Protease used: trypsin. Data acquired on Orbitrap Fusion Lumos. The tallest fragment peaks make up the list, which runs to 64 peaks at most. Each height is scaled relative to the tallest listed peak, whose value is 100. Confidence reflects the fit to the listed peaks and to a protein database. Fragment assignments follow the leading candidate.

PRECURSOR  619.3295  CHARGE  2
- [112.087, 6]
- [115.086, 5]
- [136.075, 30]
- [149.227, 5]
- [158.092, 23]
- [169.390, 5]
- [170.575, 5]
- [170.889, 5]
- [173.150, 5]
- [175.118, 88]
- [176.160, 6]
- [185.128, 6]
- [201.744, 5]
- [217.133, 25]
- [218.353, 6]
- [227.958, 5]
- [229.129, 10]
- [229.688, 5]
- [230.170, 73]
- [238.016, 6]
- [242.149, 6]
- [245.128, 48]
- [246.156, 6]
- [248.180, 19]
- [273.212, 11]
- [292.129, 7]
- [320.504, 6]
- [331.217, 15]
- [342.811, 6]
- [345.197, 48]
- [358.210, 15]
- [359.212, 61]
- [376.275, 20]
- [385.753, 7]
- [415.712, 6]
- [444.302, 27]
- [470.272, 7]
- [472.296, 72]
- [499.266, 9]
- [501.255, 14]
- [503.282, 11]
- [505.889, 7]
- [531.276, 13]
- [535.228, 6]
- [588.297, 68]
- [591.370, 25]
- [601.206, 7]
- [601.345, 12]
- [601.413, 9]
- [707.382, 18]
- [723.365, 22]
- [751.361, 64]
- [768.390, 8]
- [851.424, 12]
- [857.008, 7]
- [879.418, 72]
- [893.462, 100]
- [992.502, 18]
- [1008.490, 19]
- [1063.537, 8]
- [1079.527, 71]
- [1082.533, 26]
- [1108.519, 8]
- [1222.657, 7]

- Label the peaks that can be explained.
  112.087	imm R-NH3
136.075	imm Y
158.092	y1-NH3
175.118	y1
185.128	int. LA
229.129	y2-NH3
230.170	intact tag
242.149	int. QL
246.156	y2
292.129	int. YQ
345.197	b1
470.272	y4-NH3
503.282	a2
531.276	b2
535.228	int. WGYQ
588.297	b3
707.382	y6
723.365	a4
751.361	b4
851.424	a5
879.418	b5
893.462	y7
992.502	b6
1063.537	b7

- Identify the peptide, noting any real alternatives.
    (+229.16)-DWGYQLAR (99%)